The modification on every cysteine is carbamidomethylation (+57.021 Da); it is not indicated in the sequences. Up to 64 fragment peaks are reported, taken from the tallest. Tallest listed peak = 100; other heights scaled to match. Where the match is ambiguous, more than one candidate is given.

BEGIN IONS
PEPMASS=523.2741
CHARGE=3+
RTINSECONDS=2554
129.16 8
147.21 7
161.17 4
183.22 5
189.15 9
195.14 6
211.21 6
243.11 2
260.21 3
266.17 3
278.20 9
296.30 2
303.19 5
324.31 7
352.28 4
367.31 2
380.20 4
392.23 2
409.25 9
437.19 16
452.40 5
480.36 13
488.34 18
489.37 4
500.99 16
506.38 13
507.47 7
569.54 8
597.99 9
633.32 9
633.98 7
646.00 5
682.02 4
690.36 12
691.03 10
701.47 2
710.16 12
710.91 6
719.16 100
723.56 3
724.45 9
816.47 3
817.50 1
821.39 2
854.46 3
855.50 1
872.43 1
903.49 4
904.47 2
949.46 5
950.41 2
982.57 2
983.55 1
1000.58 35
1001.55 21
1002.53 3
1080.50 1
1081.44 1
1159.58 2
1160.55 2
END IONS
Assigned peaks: y1 147.21, y2 278.20, y4 488.34, y7 816.47, y7^2 409.25, y8 903.49, y8^2 452.40, y9 1000.58, y9^2 500.99, y10^2 569.54, y11^2 597.99, y12^2 633.32, y13^2 690.36, y14^2 719.16, b2 189.15, b3 303.19, b11 1080.50, b13^2 646.00, y1-H2O 129.16, y2-H2O 260.21, y9-H2O 982.57, y14-H2O^2 710.16, b7-H2O^2 324.31, b9-H2O 821.39, b12-H2O 1159.58, a2 161.17, y4 13C 489.37, y7 13C 817.50, y8 13C 904.47, y9-H2O 13C 983.55, y9 13C 1001.55, b11 13C 1081.44
Candidate: MGNAGHPSSLKPIMK
Reliability: secure, 99%
Alternatives: n/a
Neutral mass: 1566.800 Da

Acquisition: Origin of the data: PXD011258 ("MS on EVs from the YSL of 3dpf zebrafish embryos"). The sample comes from Danio rerio. The protease used was trypsin. Instrument: LTQ Orbitrap (fragmentation by HCD). The fragment scans are low resolution (about ±0.5 m/z).